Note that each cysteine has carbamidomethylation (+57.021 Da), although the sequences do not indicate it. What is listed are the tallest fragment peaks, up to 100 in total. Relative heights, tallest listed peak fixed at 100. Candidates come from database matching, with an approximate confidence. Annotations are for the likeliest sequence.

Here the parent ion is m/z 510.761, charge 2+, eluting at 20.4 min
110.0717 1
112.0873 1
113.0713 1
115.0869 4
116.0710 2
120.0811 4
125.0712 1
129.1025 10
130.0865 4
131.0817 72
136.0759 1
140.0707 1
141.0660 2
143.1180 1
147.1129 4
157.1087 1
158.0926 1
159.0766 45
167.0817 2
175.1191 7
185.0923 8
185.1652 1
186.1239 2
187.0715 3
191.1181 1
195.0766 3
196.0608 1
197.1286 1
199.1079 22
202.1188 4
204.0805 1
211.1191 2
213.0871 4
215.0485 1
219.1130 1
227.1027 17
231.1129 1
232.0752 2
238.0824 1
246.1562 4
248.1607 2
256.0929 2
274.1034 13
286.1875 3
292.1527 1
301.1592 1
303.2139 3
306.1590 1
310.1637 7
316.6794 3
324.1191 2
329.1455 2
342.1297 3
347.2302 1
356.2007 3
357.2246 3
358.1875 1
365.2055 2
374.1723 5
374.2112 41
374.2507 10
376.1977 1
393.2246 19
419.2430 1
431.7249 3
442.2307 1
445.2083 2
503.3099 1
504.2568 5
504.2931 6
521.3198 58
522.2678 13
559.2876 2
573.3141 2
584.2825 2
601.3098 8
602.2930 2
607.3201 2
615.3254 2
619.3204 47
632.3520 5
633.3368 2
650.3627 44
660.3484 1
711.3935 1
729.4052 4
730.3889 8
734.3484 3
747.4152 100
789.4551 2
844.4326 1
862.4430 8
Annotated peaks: y1 (147.1129), y2 (303.2139), y3 (374.2507), y4 (521.3198), y5 (650.3627), y6 (747.4152), y6^2 (374.2112), y7 (862.4430), y7^2 (431.7249), b2 (159.0766), b3 (274.1034), y1-H2O (129.1025), y1-NH3 (130.0865), y2-NH3 (286.1875), y3-NH3 (357.2246), y4-H2O (503.3099), y4-NH3 (504.2931), y5-H2O (632.3520), y5-NH3 (633.3368), y5-H2O^2 (316.6794), y6-H2O (729.4052), y6-NH3 (730.3889), y6-H2O^2 (365.2055), y7-H2O (844.4326), b2-H2O (141.0660), b3-H2O (256.0929), a2 (131.0817), DP-CO internal (185.0923), AD internal (187.0715), FA-CO internal (191.1181), PE-CO internal (199.1079), DP internal (213.0871), FA internal (219.1130), PE internal (227.1027), DPE-H2O internal (324.1191), DPE internal (342.1297), PEF internal (374.1723), PEFA internal (445.2083), EFAR internal (504.2568), PEFAR internal (601.3098), Imm-R-NH3 (112.0873), Imm-F (120.0811)
Top hit: SADPEFARK
Reliability: 0.99
Elemental formula: C44H69N13O15 | Monoisotopic mass: 1019.5036 Da | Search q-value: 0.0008 | Protein: Carbonyl reductase [NADPH] 2 (Cbr2, P08074) | Position in protein: 191-199 | Taxon: Mus musculus | Cleavage: one end was not made by the enzyme

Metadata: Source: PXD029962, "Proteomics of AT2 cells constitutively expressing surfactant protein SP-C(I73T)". The origin of the sample is Mus musculus. The sample: strain: C57BL/6J; material: isolated lung alveolar type 2 cells; genotype: Sftpc I73T knock-in with Emc3 deletion in AT2 cells (I73T/CreERT;Emc3 flox/flox). Peptides were generated by digestion with trypsin. The measurements used Q Exactive HF as the mass spectrometer and HCD for fragmentation.